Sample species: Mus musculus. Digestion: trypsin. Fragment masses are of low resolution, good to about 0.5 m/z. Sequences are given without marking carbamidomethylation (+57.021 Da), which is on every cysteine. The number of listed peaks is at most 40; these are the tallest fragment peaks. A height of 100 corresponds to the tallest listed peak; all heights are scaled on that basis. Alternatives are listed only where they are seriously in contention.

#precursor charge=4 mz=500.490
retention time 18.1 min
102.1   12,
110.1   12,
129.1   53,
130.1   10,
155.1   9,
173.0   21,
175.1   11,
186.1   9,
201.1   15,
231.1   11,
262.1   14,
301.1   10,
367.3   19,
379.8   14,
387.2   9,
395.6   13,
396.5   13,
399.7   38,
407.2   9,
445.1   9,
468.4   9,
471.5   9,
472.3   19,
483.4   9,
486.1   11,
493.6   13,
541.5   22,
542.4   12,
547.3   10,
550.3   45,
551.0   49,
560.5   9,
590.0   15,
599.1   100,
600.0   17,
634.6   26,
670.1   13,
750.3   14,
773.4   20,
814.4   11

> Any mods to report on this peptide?
No, there is none to report.

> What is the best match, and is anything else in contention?
AEETETAAPPPDKDRESR
Posterior probability: 99%
Runners-up: -

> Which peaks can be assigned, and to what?
173.0: a2
175.1: y1
201.1: b2
262.1: y2
399.7: y10 3+
547.3: y4
550.3: y9 2+
599.1: y10 2+
634.6: y11 2+
670.1: y12 2+
773.4: y6-NH3

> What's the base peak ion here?
m/z 599.1 is y10 2+: the last 10 residues (PPPDKDRESR), charge 2+.

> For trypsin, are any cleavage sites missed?
Missed after K13 and R15; count 2.